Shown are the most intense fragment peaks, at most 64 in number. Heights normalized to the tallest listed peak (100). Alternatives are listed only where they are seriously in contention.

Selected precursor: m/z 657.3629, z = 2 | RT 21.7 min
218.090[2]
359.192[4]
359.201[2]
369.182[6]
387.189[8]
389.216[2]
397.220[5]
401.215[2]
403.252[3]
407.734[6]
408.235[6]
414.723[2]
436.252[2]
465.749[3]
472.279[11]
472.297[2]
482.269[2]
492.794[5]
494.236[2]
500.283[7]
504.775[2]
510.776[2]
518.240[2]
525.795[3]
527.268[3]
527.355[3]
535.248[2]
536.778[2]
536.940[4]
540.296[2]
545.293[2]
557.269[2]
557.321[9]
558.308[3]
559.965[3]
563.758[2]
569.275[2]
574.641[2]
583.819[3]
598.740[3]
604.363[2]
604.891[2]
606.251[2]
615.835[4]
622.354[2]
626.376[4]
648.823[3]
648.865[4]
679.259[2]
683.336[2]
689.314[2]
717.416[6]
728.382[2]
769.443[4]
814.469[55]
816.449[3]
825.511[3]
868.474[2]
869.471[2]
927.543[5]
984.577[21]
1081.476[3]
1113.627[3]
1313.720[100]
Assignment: SLEGLPNK[+57.0215]GSVR, long shot
Peaks accounted for: 359.201: y6++; 369.182: b4-H2O; 387.189: b4; 397.220: int PNK[+57.0215]; 401.215: y4-NH3; 407.734: y7++; 472.279: a5; 482.269: b5-H2O; 492.794: y9++; 500.283: b5; 648.865: precursor-NH3++; 717.416: y6; 814.469: y7; 927.543: y8; 984.577: y9; 1113.627: y10; 1313.720: precursor

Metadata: Species: Arabidopsis thaliana. Recorded for this sample: material: seedlings; time: 10 days; extract: anti-GFP immunoprecipitation. Peptides were produced with trypsin as the protease. MS instrument: timsTOF Pro | fragmentation: CID.